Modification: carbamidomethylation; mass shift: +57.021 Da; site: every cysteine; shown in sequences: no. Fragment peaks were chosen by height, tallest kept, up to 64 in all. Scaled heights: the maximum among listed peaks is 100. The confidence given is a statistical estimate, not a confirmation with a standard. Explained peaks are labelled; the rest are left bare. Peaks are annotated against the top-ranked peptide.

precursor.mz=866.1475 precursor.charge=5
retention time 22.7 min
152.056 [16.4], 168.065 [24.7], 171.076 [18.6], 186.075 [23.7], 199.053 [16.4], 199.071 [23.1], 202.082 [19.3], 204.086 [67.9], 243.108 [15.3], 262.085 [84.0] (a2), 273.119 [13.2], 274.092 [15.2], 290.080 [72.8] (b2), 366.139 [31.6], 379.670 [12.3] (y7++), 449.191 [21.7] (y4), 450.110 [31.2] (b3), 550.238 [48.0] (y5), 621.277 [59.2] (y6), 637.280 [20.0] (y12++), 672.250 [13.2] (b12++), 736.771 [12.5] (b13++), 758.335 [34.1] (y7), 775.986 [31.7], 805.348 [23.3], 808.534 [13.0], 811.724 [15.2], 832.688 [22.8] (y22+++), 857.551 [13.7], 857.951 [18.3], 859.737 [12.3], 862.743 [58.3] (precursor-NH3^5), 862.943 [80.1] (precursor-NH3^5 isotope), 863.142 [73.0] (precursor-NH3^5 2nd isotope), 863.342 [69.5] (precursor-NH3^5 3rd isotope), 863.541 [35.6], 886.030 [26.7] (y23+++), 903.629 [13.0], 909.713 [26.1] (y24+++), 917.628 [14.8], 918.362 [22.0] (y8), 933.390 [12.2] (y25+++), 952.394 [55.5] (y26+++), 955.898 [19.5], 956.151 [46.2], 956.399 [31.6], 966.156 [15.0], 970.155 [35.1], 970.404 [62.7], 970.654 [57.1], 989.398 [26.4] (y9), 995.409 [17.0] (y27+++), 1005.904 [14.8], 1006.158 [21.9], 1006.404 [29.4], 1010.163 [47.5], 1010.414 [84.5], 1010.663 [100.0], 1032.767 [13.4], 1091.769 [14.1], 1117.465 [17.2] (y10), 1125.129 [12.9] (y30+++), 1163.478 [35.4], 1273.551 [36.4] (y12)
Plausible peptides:
- CECGPGGHVTCQEGAACGPHEECRLEDGVQACHATGCGR, 90%
Modified residues: only the fixed ones | Formula: C166H260N60O63S7 | Theoretical neutral mass: 4325.7031 Da | Explained intensity: 47% | Residues the ladder does not order: C1-E2, G4-V9, T10-Q12, G18-D27, G28-V29, G36-R39

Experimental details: Protease for the digest: trypsin. Fragmentation: HCD.